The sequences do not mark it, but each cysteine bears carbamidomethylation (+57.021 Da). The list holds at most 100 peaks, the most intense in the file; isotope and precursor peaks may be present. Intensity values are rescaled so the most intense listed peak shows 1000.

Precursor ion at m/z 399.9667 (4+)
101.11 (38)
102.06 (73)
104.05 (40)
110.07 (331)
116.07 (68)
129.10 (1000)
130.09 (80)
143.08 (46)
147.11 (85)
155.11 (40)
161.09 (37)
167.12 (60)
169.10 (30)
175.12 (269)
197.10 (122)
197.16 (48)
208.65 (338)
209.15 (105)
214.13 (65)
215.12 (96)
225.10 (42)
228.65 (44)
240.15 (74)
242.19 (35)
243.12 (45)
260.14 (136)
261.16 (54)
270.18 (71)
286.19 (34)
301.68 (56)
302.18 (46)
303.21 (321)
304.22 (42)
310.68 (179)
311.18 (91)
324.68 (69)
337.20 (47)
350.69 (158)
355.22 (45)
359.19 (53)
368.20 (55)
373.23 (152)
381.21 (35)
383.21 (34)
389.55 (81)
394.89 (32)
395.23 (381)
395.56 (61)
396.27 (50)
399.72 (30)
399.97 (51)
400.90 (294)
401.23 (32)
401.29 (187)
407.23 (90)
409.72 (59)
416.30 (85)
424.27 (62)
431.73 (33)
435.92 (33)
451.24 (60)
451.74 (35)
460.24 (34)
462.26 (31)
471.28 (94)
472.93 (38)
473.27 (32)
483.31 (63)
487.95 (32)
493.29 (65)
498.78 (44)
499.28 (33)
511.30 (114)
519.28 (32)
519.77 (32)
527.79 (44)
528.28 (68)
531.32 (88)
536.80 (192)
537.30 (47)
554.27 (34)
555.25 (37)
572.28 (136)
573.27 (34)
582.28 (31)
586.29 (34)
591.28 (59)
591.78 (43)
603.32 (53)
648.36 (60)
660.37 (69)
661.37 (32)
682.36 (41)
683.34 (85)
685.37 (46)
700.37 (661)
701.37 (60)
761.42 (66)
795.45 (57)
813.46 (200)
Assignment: GRPISHSTTEDLKR
Match confidence: confident
Modified residues: none; Precursor error: -0.2 ppm; Explained intensity: 32%; Bond coverage: 11 of 13; Source protein: ESF1 homolog (ESF1, Q9H501); Measured neutral mass: 1595.838 Da
Identified fragments: y1 (175.12), y2 (303.21), y3 (416.30), y3^2 (208.65), y4 (531.32), y5 (660.37), y6 (761.42), y6^2 (381.21), y7^2 (431.73), b2 (214.13), b4 (424.27), b5 (511.30), b6 (648.36), b6^2 (324.68), b7^2 (368.20), b11^2 (591.28), y2-NH3 (286.19), b2-NH3 (197.10), b5-H2O (493.29), b7-H2O^2 (359.19), b8-H2O^2 (409.72), b9-H2O^2 (460.24), b11-H2O^2 (582.28), a4 (396.27), a5 (483.31), precursor^4 (399.97), K immonium (101.11), E immonium (102.06), H immonium (110.07), y3^2 isotope (209.15), y2 isotope (304.22), b11^2 isotope (591.78), y5 isotope (661.37)

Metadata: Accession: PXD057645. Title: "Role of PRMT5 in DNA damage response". This sample is of Homo sapiens origin. Sample conditions: treatment: untreated. Protease for the digest: trypsin. Data were collected with HCD fragmentation on Orbitrap Exploris 240.